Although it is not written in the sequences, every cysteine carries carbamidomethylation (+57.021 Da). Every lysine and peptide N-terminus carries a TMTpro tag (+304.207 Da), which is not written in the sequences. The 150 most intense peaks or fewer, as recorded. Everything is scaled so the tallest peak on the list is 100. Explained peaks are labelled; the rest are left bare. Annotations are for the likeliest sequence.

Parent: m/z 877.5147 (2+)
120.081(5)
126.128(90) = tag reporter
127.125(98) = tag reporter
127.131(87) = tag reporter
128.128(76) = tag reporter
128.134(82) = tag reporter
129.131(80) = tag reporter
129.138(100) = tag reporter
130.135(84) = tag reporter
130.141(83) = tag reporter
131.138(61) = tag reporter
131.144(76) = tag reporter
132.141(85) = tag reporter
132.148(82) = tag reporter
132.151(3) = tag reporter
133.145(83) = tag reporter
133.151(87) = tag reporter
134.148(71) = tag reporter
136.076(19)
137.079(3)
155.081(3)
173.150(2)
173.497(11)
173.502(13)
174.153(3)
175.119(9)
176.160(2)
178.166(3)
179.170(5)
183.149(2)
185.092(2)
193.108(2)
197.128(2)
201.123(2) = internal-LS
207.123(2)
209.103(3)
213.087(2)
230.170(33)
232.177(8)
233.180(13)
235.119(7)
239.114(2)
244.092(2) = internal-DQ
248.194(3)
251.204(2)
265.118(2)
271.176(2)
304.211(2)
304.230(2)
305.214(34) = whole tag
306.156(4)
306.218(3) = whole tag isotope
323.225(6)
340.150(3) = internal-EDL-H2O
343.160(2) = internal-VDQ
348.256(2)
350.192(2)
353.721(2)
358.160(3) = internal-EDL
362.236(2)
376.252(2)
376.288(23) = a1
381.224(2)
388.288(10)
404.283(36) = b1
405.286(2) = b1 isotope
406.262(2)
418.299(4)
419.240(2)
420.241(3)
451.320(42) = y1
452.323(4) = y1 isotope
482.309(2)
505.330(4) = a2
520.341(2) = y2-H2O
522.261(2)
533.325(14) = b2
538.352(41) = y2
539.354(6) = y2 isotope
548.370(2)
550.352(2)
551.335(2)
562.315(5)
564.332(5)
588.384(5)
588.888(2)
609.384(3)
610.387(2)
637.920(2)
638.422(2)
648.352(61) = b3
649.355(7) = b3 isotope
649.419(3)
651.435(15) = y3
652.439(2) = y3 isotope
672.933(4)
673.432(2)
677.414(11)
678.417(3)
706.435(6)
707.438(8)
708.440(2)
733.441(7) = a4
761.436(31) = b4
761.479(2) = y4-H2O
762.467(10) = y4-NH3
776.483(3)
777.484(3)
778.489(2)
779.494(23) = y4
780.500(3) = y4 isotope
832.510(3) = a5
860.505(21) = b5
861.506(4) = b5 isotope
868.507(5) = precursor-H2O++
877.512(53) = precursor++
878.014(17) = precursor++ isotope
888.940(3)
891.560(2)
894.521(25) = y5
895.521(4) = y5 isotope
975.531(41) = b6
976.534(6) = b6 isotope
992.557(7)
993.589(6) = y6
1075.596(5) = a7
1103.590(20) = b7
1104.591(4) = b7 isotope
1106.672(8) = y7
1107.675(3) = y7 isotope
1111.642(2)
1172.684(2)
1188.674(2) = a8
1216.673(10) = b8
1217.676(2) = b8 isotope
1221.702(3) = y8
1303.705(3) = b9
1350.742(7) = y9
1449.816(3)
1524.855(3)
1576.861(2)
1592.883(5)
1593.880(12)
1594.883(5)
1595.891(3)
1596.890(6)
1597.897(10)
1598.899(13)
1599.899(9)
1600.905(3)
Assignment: VEDLVDQLSK
Confidence in the match: 99%
PTMs: only the fixed ones
Molecular formula: C65[13C]14H134N14[15N]4O25
Precursor error: +1.7 ppm
Explained intensity: 83%
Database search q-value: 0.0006
Observed mass: 1753.015 Da

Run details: The sample analysed here came from Rattus norvegicus. Sample conditions: material: whole brain. Digestion was done with trypsin. For these measurements the instrument was Orbitrap Fusion and fragmentation was done by HCD.